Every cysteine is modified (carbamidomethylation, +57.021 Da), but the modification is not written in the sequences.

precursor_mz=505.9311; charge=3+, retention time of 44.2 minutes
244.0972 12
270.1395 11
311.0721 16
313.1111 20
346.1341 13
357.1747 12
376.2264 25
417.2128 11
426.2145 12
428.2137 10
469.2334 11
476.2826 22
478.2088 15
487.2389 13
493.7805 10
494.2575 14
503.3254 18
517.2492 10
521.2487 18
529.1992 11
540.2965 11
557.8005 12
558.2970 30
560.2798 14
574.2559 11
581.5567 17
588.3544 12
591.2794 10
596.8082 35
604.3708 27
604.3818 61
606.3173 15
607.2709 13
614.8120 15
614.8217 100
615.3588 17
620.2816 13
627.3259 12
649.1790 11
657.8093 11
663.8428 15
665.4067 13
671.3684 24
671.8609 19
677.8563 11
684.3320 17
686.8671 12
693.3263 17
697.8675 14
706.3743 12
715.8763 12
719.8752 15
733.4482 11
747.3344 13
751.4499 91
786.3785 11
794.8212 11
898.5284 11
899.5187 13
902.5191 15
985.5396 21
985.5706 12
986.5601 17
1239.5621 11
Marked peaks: 503.3254 = y4; 604.3818 = y5; 751.4499 = y6; 376.2264 = y6²⁺; 898.5284 = y7; 985.5396 = y8; 557.8005 = y9²⁺; 614.8217 = y10²⁺; 671.3684 = y11²⁺; 733.4482 = y6-H2O; 606.3173 = y10-NH3²⁺; 706.3743 = y12-NH3²⁺; 270.1395 = b3-H2O; 747.3344 = b7-H2O
Rank 1: SSLNESFFTSLRK
How sure: 0.99
Mods: none; Elemental formula: C67H106N18O22; Monoisotopic mass: 1514.7729 Da; Precursor error: -0.9 ppm; Share of listed intensity explained: 37%; Bonds covered: 8 of 12; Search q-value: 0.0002; Protein: Uncharacterized protein (NEF87_003837, A0ABY6HVK3); Taxon: Candidatus Lokiarchaeum; Observed mass: 1514.771 Da; Stretches of unproven order: S10-K13

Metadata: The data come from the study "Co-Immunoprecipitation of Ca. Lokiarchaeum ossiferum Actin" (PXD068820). The sample originates from Candidatus Lokiarchaeum ossiferum. Sample details: material: formaldehyde-crosslinked cell lysate; treatment: anti-Lokiactin antibody pull-down; extract: immunoprecipitation, on-bead digest. Digestion was done with trypsin. Instrument for these spectra: timsTOF HT.